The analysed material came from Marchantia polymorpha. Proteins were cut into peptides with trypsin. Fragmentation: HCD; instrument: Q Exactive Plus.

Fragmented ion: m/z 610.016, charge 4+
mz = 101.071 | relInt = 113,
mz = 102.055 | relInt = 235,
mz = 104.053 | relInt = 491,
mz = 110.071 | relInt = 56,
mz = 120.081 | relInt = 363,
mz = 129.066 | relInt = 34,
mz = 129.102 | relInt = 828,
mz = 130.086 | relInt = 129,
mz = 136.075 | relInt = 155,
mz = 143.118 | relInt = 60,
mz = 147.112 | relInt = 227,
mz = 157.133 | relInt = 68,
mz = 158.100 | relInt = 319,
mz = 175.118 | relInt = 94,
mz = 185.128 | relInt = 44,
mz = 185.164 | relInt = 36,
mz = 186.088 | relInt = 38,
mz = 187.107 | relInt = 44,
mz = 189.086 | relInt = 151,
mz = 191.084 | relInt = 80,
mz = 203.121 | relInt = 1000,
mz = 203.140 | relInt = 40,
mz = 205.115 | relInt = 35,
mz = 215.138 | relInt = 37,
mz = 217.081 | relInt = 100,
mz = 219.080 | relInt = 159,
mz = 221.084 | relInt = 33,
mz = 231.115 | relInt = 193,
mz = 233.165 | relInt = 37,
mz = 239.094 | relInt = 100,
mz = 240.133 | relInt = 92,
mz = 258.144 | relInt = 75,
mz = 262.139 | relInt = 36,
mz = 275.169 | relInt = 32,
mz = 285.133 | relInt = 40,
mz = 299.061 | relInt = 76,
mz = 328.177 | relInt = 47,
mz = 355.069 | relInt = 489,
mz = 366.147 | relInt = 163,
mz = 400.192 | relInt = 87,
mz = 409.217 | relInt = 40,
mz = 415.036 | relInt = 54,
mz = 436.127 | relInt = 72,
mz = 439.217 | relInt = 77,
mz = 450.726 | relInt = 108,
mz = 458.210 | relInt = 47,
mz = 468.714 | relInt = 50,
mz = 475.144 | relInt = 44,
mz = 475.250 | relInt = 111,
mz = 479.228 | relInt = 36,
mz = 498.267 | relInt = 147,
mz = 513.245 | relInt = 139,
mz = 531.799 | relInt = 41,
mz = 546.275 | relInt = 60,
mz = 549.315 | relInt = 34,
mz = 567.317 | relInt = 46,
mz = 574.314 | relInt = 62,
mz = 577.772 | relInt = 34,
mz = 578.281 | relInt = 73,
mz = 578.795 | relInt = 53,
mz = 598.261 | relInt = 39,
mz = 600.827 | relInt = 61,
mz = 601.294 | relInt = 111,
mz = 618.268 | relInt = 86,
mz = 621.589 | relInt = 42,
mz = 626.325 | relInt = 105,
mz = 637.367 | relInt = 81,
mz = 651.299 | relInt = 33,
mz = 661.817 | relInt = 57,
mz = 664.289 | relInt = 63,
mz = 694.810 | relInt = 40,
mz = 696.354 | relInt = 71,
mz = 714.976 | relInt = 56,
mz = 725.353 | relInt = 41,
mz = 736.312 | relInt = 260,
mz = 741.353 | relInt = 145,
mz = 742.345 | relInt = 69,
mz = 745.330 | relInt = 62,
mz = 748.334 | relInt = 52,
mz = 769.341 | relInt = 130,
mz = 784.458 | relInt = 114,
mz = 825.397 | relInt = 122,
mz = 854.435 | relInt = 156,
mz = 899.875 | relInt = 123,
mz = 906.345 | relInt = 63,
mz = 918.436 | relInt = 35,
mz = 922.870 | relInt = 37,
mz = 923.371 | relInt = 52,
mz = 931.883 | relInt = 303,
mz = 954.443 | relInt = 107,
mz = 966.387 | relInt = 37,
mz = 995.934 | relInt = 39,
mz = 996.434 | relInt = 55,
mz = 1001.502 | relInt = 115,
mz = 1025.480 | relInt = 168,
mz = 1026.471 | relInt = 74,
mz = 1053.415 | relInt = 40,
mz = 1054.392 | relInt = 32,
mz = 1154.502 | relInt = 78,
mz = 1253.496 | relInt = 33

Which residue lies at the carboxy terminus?
Lysine (K)

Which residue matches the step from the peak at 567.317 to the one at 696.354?
Spacing 129.037 -> glutamate (E), residue mass 129.043.

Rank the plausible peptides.
MVSEKPM(ox)DDSFEAEEEKYEK
ID confidence: confident

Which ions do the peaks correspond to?
E immonium	102.055
M immonium	104.053
F immonium	120.081
y1-H2O	129.102
y1-NH3	130.086
Y immonium	136.075
y1	147.112
internal VS	187.107
internal SE-CO	189.086
a2	203.121
internal SE	217.081
b2	231.115
y2-H2O	258.144
y3	439.217
y7-H2O++	468.714
y8++	513.245
y4	567.317
y9++	577.772
y15+++	621.589
y10++	651.299
y16+++	664.289
y11++	694.810
y5	696.354
y18+++	736.312
y19+++	769.341
y6	825.397
y15-H2O++	922.870
y15-NH3++	923.371
y15++	931.883
y7	954.443
y16++	995.934
y16++ M+1	996.434
y8	1025.480
y9	1154.502

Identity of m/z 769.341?
The annotation at m/z 769.341 is y19+++, which stands for the last 19 residues (VSEKPMDDSFEAEEEKYEK), charge 3+.

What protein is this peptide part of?
Uncharacterized protein (AXG93_793s1010, A0A176W265), residues 76 to 95 (other genes whose proteins hold it: 1).

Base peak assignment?
m/z 203.121 is labelled a2, which refers to the first 2 residues (MV), charge 1+, minus CO.